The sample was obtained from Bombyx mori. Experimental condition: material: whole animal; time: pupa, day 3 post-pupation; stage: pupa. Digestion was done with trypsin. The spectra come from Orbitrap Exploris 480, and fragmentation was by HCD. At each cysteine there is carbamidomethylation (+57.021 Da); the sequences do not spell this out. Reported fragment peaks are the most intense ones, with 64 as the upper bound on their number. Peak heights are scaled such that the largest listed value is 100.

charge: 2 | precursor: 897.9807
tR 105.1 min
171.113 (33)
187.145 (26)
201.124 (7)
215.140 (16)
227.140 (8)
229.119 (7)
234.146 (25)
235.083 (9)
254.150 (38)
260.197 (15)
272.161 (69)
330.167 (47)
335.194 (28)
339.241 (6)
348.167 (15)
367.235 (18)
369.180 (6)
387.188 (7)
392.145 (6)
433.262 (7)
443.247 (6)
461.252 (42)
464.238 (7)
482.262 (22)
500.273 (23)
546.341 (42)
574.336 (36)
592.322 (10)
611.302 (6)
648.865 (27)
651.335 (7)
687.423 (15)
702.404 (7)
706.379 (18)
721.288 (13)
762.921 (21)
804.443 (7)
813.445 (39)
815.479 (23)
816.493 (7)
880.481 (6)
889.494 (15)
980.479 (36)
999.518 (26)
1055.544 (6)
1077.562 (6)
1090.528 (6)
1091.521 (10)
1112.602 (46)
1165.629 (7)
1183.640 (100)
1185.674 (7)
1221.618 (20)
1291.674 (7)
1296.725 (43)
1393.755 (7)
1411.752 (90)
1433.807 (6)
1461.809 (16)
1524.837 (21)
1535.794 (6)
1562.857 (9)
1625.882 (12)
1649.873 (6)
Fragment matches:
ion	m/z
y2	260.197
y5	651.335
y8	980.479
y10	1221.618
b4	461.252
b5	574.336
b6	687.423
b7	815.479
y9-H2O	1090.528
a5	546.341
Candidate: LLD[-18.0106]HILQPTMFEDIK (confidence 0.85)
Elemental formula: C83H131N19O23S
Calculated monoisotopic mass: 1793.9386 Da
Cleavages seen: 6 of 14
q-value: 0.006
Order not fixed by the main ion series: L1-H4, P8-M10, F11-D13, I14-K15